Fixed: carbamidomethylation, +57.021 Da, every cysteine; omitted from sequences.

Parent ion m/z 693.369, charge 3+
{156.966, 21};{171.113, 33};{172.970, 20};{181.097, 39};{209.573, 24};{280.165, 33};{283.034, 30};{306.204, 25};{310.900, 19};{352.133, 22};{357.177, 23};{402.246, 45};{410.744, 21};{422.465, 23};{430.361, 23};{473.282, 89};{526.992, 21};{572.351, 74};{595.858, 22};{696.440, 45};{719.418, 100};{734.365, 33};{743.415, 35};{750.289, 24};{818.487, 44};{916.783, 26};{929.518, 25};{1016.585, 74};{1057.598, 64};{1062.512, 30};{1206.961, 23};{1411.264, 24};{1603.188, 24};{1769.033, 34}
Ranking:
  IKAEYEGDGVPTVFVAVAGR (confidence 90%)
Modifications: none
Calculated mass: 2077.0844 Da
Explained intensity: 43%
Backbone bonds with an ion: 7 of 19
Protein: PurE domain-containing protein (PAICS, A0A671TYT7)
Protein positions: 926-945
Order not shown by the fragments: I1-E6, G7-V10, P11-T12, V17-R20
Assignments:
{156.966, 21} "?";{171.113, 33} "VA internal";{172.970, 20} "?";{181.097, 39} "?";{209.573, 24} "?";{280.165, 33} "?";{283.034, 30} "?";{306.204, 25} "?";{310.900, 19} "?";{352.133, 22} "?";{357.177, 23} "?";{402.246, 45} "y4";{410.744, 21} "?";{422.465, 23} "?";{430.361, 23} "?";{473.282, 89} "y5";{526.992, 21} "?";{572.351, 74} "y6";{595.858, 22} "?";{696.440, 45} "?";{719.418, 100} "y7";{734.365, 33} "b6";{743.415, 35} "?";{750.289, 24} "?";{818.487, 44} "y8";{916.783, 26} "?";{929.518, 25} "?";{1016.585, 74} "y10";{1057.598, 64} "?";{1062.512, 30} "b10";{1206.961, 23} "?";{1411.264, 24} "?";{1603.188, 24} "?";{1769.033, 34} "?"

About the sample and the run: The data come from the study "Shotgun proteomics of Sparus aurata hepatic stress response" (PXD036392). The sample was sourced from Sparus aurata. Conditions of this sample: material: liver; trial: hypoxia; time: 48 h. Digested with trypsin. Instrument used: Q Exactive.